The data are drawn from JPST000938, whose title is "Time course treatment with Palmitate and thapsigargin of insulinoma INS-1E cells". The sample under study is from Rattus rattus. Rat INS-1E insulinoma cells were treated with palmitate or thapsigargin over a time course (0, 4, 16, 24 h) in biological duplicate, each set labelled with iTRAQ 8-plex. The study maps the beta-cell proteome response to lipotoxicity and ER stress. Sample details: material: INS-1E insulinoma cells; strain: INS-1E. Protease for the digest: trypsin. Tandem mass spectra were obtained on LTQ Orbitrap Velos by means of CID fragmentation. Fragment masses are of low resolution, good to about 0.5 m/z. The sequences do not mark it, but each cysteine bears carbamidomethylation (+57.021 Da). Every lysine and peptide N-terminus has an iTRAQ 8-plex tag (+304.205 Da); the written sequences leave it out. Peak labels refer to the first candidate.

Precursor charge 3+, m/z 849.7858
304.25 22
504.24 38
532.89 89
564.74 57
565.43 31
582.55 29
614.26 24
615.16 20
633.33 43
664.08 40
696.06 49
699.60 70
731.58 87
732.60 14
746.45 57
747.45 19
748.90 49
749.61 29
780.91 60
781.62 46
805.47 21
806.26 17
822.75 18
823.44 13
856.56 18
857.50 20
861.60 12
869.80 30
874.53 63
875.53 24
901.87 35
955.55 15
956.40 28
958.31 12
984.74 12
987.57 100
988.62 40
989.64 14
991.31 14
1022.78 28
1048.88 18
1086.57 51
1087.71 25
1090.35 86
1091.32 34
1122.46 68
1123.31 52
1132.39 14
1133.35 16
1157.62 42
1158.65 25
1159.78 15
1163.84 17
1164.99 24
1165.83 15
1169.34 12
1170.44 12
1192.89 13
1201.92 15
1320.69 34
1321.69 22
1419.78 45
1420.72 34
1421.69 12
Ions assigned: y2 304.25, y4 504.24, y5 633.33, y6 746.45, y7 874.53, y8 987.57, y9 1086.57, y10 1157.62, y11 1320.69, y12 1419.78, y15^2+ 1048.88, y15^3+ 699.60, b6^2+ 696.06, b7^2+ 731.58, b8^2+ 780.91, b10^2+ 901.87, b11^2+ 958.31, b12^2+ 1022.78, b14^2+ 1122.46, y7-NH3 857.50, y6 13C 747.45, y7 13C 875.53, y8 13C 988.62, y9 13C 1087.71, y10 13C 1158.65, y11 13C 1321.69, y12 13C 1420.72
Proposed peptide: M[Oxidation]EKDVYAVLQLEAEER (99%)
Modified residues: oxidation on M1; Monoisotopic mass: 2546.3512 Da; Precursor mass error: -6.1 ppm; Explained intensity: 54%; Backbone bonds with an ion: 11 of 15; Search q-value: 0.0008; Source protein: Probable ATP-dependent RNA helicase DDX27 (Ddx27, B1H269); Residues: 572-587; Neutral mass: 2546.336 Da; Order taken from the database: E2-D4, A13-E14, E15-R16